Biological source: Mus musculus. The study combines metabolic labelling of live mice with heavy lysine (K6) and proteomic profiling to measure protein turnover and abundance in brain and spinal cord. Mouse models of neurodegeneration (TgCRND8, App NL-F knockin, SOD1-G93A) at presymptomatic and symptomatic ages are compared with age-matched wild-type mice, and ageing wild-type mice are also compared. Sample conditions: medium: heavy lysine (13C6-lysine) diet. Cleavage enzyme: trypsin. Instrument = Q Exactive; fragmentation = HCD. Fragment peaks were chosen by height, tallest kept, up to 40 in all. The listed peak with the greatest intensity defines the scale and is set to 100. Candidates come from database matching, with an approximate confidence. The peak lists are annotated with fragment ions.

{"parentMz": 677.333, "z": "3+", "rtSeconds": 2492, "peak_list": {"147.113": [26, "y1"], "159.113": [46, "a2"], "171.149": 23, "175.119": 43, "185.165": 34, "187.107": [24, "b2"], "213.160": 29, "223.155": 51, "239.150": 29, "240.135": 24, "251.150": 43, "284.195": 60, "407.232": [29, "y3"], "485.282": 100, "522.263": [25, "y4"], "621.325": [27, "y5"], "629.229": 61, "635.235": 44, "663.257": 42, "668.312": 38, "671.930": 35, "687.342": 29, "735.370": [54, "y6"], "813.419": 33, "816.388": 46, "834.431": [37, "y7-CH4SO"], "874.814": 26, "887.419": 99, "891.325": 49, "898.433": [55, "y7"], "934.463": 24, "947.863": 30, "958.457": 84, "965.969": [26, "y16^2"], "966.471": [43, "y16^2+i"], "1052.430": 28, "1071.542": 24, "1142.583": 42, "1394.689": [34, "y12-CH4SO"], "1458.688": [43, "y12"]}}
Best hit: VSEQKPQATYYNVDM(ox)LK
Confidence: high
Other possibilities: none close
Chemical formula: C89H140N22O30S; Monoisotopic mass: 2028.9826 Da; Cleavages seen: 9 of 16; Protein: SH3-containing GRB2-like protein 3-interacting protein 1 (Sgip1, Q8VD37); Protein positions: 637-653; Taxon: Mus musculus; Neutral mass: 2028.977 Da; Order not fixed by the main ion series: E3-K5, P6-Y10, M15-L16